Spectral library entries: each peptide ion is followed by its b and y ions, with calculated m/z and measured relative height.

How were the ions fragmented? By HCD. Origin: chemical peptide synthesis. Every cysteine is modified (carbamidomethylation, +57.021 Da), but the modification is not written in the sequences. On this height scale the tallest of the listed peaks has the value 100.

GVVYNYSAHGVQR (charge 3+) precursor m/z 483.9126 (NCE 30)
157.0972 | 35 = b(2)
175.1190 | 19 = y(1)
256.1656 | 14 = b(3)
298.6668 | 4 = y(5) 2+
303.1775 | 6 = y(2)
334.1854 | 4 = y(6) 2+
377.7014 | 10 = y(7) 2+
402.2459 | 3 = y(3)
459.2330 | 21 = y(8) 2+
516.2545 | 72 = y(9) 2+
596.3263 | 26 = y(5)
597.7861 | 100 = y(10) 2+
647.3204 | 62 = y(11) 2+
667.3634 | 15 = y(6)
754.3954 | 25 = y(7)
917.4588 | 12 = y(8)
1031.5017 | 7 = y(9)

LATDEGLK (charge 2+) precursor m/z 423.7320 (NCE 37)
147.1128 | 100 = y(1)
185.1284 | 58 = b(2)
260.1969 | 42 = y(2)
286.1761 | 3 = b(3)
317.2183 | 90 = y(3)
446.2609 | 86 = y(4)
561.2878 | 36 = y(5)
587.2672 | 4 = b(6)
662.3356 | 79 = y(6)
733.3727 | 69 = y(7)

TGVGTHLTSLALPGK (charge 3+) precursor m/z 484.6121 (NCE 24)
147.1128 | 3 = y(1)
151.0972 | 1 = y(3) 2+
159.0764 | 35 = b(2)
204.1343 | 3 = y(2)
207.6392 | 1 = y(4) 2+
243.1577 | 1 = y(5) 2+
258.1448 | 11 = b(3)
277.1401 | 2 = b(6) 2+
299.6998 | 2 = y(6) 2+
301.1870 | 61 = y(3)
315.1663 | 1 = b(4)
333.6821 | 3 = b(7) 2+
343.2158 | 1 = y(7) 2+
384.2060 | 3 = b(8) 2+
393.7396 | 1 = y(8) 2+
414.2711 | 10 = y(4)
416.2140 | 1 = b(5)
427.7220 | 1 = b(9) 2+
450.2816 | 1 = y(9) 2+
484.2640 | 2 = b(10) 2+
485.3082 | 16 = y(5)
518.8111 | 12 = y(10) 2+
519.7825 | 2 = b(11) 2+
553.2729 | 5 = b(6)
569.3350 | 5 = y(11) 2+
576.3246 | 1 = b(12) 2+
597.8457 | 100 = y(12) 2+
647.3799 | 84 = y(13) 2+
666.3569 | 2 = b(7)
675.8906 | 89 = y(14) 2+
685.4243 | 12 = y(7)
767.4046 | 1 = b(8)
786.4720 | 16 = y(8)
854.4366 | 4 = b(9)
899.5560 | 7 = y(9)
967.5208 | 1 = b(10)
1036.6150 | 1 = y(10)
1038.5579 | 4 = b(11)
1151.6418 | 1 = b(12)

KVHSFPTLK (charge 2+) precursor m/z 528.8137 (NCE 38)
147.1128 | 100 = y(1)
228.1707 | 10 = b(2)
260.1969 | 45 = y(2)
348.6950 | 7 = b(6) 2+
361.2445 | 11 = y(3)
365.2296 | 15 = b(3)
399.2189 | 4 = b(7) 2+
415.2320 | 62 = y(7) 2+
452.2616 | 10 = b(4)
458.2973 | 99 = y(4)
599.3300 | 28 = b(5)
605.3657 | 31 = y(5)
692.3978 | 58 = y(6)
797.4304 | 13 = b(7)
829.4567 | 40 = y(7)
910.5145 | 6 = b(8)
928.5251 | 13 = y(8)

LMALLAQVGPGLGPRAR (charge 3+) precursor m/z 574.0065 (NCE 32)
175.1190 | 17 = y(1)
245.1318 | 24 = b(2)
316.1689 | 28 = b(3)
412.2485 | 5 = y(8) 2+
429.2530 | 9 = b(4)
440.7592 | 25 = y(9) 2+
490.2934 | 17 = y(10) 2+
554.3227 | 27 = y(11) 2+
589.8412 | 81 = y(12) 2+
646.3833 | 66 = y(13) 2+
702.9254 | 35 = y(14) 2+
738.4439 | 100 = y(15) 2+
803.9641 | 27 = y(16) 2+
823.4897 | 2 = y(8)
880.5112 | 3 = y(9)

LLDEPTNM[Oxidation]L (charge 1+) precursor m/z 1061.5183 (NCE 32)
227.1754 | 9 = b(2)
279.1373 | 16 = y(2)
342.2024 | 22 = b(3)
393.1802 | 23 = y(3)
471.2449 | 9 = b(4)
494.2279 | 6 = y(4)
591.2807 | 100 = y(5)
669.3454 | 5 = b(6)
783.3883 | 3 = b(7)
930.4237 | 3 = b(8)

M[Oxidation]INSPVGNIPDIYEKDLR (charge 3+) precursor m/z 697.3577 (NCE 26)
175.1190 | 2 = y(1)
261.1267 | 36 = b(2)
266.1661 | 1 = y(4) 2+
288.2030 | 44 = y(2)
375.1697 | 17 = b(3)
403.2299 | 2 = y(3)
412.2191 | 2 = y(6) 2+
462.2017 | 18 = b(4)
468.7611 | 6 = y(7) 2+
526.2745 | 1 = y(8) 2+
531.3250 | 3 = y(4)
559.2545 | 1 = b(5)
574.8010 | 41 = y(9) 2+
631.3430 | 6 = y(10) 2+
658.3229 | 6 = b(6)
660.3675 | 4 = y(5)
688.3644 | 4 = y(11) 2+
715.3444 | 2 = b(7)
716.8752 | 26 = y(12) 2+
766.4094 | 7 = y(13) 2+
814.9358 | 100 = y(14) 2+
823.4308 | 8 = y(6)
829.3873 | 10 = b(8)
844.4216 | 1 = b(15) 2+
858.4518 | 46 = y(15) 2+
901.9351 | 3 = b(16) 2+
915.4733 | 84 = y(16) 2+
936.5149 | 5 = y(7)
942.4713 | 6 = b(9)
958.4771 | 1 = b(17) 2+
972.0153 | 6 = y(17) 2+
1051.5419 | 3 = y(8)
1148.5946 | 56 = y(9)
1154.5510 | 1 = b(11)
1261.6787 | 3 = y(10)
1267.6351 | 1 = b(12)
1375.7216 | 1 = y(11)
1432.7430 | 3 = y(12)
1531.8115 | 1 = y(13)
1628.8643 | 1 = y(14)